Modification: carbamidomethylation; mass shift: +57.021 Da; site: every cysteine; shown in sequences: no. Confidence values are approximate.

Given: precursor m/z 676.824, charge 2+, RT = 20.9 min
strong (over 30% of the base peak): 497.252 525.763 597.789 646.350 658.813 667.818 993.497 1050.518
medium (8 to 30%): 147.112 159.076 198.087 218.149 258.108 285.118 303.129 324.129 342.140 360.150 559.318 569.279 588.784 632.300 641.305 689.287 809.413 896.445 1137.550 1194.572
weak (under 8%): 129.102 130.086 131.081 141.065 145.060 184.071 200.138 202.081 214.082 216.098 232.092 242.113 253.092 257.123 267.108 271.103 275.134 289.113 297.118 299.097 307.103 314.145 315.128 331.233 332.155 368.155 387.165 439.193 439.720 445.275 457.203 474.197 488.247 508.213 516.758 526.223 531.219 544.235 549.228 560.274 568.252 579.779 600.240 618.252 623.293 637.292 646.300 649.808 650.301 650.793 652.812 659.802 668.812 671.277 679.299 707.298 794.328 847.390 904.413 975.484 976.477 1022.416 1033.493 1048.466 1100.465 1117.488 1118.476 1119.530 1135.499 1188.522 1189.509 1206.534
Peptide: ASGSGPSYSNNLAK [firm, 99%]
PTMs: none; Molecular formula: C56H89N17O22; Share of listed intensity explained: 87%; Cleavages seen: 13 of 13; Order not fixed by the main ion series: none
Annotation: 993.50: y9; 1050.52: y10; 497.25: y9^2+; 667.82: prec-H2O^2+; 597.79: y12^2+; 646.35: y6; 525.76: y10^2+; 809.41: y7; 588.78: y12-H2O^2+; 641.31: y13^2+; 360.15: b5; 303.13: b4; 342.14: b5-H2O; 569.28: y11^2+; 218.15: y2; 896.45: y8; 198.09: b3-H2O; 1194.57: y12; 147.11: y1; 159.08: b2; 285.12: b4-H2O; 1137.55: y11; 632.30: y13-H2O^2+; 689.29: b8-H2O; 559.32: y5; 707.30: b8; 275.13: a4; 332.16: a5; 526.22: b7-H2O; 1135.50: b12; 331.23: y3; 516.76: y10-H2O^2+; 445.28: y4; 131.08: a2; 560.27: y11-H2O^2+; 1206.53: b13; 544.24: b7; 145.06: internal SG; 129.10: y1-H2O; 216.10: b3; 439.72: y8-H2O^2+; 679.30: a8; 1022.42: b11; 130.09: y1-NH3; 232.09: internal SGS; 439.19: b6-H2O; 289.11: internal SGSG; 1117.49: b12-H2O; 214.08: internal SGS-H2O; 1189.51: b13-NH3; 976.48: y9-NH3; 184.07: internal SN-H2O; 242.11: internal SGP; 549.23: internal PSYSN; 1188.52: b13-H2O; 1033.49: y10-NH3; 975.48: y9-H2O; 457.20: b6; 488.25: y9-H2O^2+; 794.33: b9; 1118.48: b12-NH3; 1119.53: y11-H2O; 141.07: b2-H2O; 200.14: y2-H2O; 202.08: internal SN

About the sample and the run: Sample details: run type: standard. The technique used to fragment the peptides was HCD. The sample consists of synthetic peptides.